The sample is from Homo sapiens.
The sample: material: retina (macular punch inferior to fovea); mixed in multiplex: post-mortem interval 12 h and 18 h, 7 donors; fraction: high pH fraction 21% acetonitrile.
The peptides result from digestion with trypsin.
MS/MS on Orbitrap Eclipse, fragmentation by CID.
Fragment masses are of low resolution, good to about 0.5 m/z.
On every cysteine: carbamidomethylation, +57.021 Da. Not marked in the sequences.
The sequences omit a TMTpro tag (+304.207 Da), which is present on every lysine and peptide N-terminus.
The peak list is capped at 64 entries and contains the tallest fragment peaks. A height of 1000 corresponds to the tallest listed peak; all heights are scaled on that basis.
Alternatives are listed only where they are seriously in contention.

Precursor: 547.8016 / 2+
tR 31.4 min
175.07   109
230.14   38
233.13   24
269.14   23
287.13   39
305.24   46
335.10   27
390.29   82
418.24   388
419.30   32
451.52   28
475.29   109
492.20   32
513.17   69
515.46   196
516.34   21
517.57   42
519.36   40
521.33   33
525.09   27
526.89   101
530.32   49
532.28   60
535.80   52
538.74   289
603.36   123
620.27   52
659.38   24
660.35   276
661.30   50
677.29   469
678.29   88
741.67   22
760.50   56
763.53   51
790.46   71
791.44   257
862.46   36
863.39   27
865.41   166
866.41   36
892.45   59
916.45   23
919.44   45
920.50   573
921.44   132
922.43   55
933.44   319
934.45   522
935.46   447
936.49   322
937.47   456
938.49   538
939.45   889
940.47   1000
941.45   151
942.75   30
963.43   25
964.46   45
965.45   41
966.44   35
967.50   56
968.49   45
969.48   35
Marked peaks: y1 at 175.07, y4 at 492.20, y6 at 620.27, y7 at 677.29, b1 at 418.24, b2 at 475.29, b3 at 532.28, b4 at 603.36, b5 at 660.35, b6 at 791.44, b7 at 920.50, y2-NH3 at 287.13, a1 at 390.29, a7 at 892.45, p-H2O++ at 538.74, b1 isotope at 419.30, b5 isotope at 661.30, y7 isotope at 678.29, b7 isotope at 921.44
Call: LGGAGMER (firm)
Modifications: only the fixed ones | Formula: C39[13C]7H80N12[15N]2O14S | Precursor error: +1.1 ppm | Share of listed intensity explained: 34% | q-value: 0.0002 | Protein: Heterogeneous nuclear ribonucleoprotein M (HNRNPM, P52272) | Location: 411-418 | Stretches of unproven order: none